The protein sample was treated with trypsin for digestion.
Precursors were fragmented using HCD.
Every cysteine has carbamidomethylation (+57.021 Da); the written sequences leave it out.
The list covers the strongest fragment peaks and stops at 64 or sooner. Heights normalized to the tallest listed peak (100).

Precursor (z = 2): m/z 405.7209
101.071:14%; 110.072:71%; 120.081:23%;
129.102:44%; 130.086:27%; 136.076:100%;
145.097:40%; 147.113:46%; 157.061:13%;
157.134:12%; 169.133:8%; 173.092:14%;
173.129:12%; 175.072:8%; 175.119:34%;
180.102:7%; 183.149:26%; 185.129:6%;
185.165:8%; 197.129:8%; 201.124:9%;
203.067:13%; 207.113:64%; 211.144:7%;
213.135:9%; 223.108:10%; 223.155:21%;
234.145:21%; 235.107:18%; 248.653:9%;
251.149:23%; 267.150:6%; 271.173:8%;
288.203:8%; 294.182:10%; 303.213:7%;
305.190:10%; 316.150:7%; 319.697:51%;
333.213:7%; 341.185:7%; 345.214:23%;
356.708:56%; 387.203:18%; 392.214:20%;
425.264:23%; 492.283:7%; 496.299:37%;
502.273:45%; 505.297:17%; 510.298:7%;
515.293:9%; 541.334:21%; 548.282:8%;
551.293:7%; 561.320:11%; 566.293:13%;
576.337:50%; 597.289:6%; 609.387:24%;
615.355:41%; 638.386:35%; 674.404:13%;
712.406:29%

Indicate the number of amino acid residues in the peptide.
8 residues.

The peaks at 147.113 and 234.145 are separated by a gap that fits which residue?
The residue mass of serine (S) is 87.032, which matches the gap of 87.032.

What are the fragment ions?
147.113 y1 | 234.145 y2 | 392.214 y4 | 505.297 y5 | 576.337 y6 | 235.107 b2 | 129.102 y1-H2O | 130.086 y1-NH3 | 207.113 a2 | 136.076 imm(Y)

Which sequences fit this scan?
AYAISASK
Probability: 0.99

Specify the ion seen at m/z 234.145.
At m/z 234.145: y2, corresponding to the last 2 residues (SK), charge 1+.

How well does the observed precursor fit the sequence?
Error -1.3 ppm vs. calculated m/z 405.7214.

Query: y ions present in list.
y1, y2, y4, y5 and y6.

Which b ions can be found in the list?
b2.